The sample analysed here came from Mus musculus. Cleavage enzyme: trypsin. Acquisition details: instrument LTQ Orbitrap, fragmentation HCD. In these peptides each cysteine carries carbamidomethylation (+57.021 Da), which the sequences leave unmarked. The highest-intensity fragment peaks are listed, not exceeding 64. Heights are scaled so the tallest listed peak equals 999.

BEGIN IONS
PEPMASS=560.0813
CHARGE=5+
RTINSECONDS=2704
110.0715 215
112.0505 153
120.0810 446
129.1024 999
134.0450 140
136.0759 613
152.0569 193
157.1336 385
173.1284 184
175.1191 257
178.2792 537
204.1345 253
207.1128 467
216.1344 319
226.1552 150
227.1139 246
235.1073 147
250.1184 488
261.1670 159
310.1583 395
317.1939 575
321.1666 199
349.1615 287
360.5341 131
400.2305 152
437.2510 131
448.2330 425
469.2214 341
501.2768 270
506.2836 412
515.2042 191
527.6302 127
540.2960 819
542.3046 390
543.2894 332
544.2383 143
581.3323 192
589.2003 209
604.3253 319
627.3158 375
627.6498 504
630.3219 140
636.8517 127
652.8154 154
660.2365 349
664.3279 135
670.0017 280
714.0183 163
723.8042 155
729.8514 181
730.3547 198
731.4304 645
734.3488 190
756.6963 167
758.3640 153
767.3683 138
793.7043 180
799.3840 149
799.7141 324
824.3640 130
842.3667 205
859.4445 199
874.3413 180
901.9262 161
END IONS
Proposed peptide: GGK[+226.0776]MPGGPKPGGGPGMGAPGGHPKPPHR (30%)
Precursor neutral mass: 2795.370 Da
What each peak is: 110.0715 -> immonium H, 175.1191 -> y1, 349.1615 -> b5 2+, 360.5341 -> y10 3+, 437.2510 -> internal PGGPK, 469.2214 -> b3, 506.2836 -> y4, 540.2960 -> y10 2+, 604.3253 -> y12 2+, 630.3219 -> y20 3+, 652.8154 -> b13 2+, 729.8514 -> b15 2+, 730.3547 -> b15 2+ isotope, 731.4304 -> y6